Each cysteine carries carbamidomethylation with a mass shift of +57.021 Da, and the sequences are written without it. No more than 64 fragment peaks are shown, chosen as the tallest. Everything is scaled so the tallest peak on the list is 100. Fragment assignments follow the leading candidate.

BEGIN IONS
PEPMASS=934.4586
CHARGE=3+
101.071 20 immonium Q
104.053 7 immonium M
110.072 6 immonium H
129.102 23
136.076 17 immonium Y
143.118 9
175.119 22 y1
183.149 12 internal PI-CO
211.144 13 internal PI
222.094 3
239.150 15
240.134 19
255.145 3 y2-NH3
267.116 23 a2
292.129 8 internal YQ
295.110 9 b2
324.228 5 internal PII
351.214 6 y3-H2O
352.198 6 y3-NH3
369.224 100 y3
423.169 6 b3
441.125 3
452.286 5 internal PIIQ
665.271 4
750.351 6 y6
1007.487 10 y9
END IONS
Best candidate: MYQKPIIQSEYGADAVSGLHEDPPR [90%]
Theoretical neutral mass: 2800.3490 Da
Error: +1.8 ppm
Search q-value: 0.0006
Protein's organism: Rattus norvegicus
Order taken from the database: M1-Y2, K4-V16, S17-L19, H20-D22

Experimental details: Origin (species): Rattus norvegicus. Conditions of this sample: method: nanoLC-MS/MS, data-dependent acquisition, label-free. Protease: trypsin.